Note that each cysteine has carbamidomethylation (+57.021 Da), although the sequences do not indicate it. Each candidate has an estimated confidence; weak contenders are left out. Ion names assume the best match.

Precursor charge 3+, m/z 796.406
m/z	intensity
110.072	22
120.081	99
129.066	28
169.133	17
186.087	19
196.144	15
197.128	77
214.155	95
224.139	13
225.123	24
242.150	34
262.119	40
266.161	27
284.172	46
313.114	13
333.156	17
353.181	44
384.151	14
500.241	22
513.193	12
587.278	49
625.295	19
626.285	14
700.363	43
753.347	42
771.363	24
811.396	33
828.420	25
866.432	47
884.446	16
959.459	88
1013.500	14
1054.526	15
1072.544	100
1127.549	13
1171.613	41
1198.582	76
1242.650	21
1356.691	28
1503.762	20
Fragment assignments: 1072.544 y9; 120.081 imm(F); 214.155 a2; 959.459 y8; 1198.582 b11-H2O; 587.278 y5; 866.432 b8-H2O; 284.172 y2; 353.181 b3-NH3; 700.363 y6; 753.347 b7-H2O; 1171.613 y10; 262.119 internal FN; 242.150 b2; 811.396 y7-NH3; 1356.691 y12; 266.161 y2-H2O; 828.420 y7; 225.123 b2-NH3; 771.363 b7; 500.241 y4; 110.072 imm(H); 1242.650 y11; 1503.762 y13; 186.087 internal NA; 625.295 b6-NH3; 333.156 internal FNA; 884.446 b8; 1054.526 y9-H2O; 1013.500 b9-H2O; 224.139 b2-H2O; 1127.549 b10-H2O
Candidate peptides:
#1 QIQSNAELFNAVLMQLSSEHK: 99%
Formula: C103H167N29O34S; Intensity explained: 86%; Bond coverage: 13 of 20; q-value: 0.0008; Order not fixed by the main ion series: Q1-I2, Q3-E7, S18-E19, H20-K21

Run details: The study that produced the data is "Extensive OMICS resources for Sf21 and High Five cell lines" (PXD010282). Species listed for the study: Spodoptera frugiperda and Trichoplusia ni. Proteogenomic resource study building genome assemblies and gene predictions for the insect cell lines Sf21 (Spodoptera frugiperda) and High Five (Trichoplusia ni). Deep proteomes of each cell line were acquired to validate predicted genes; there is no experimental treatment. Recorded for this sample: strain: Sf21; material: cells; extract: tryptic peptides, high pH reversed-phase prefractionated; method: MaxQuant Andromeda peak list, HCD FTMS. The enzyme used for digestion was trypsin. Fragment m/z values are singly charged equivalents where a charge could be assigned, and as recorded otherwise.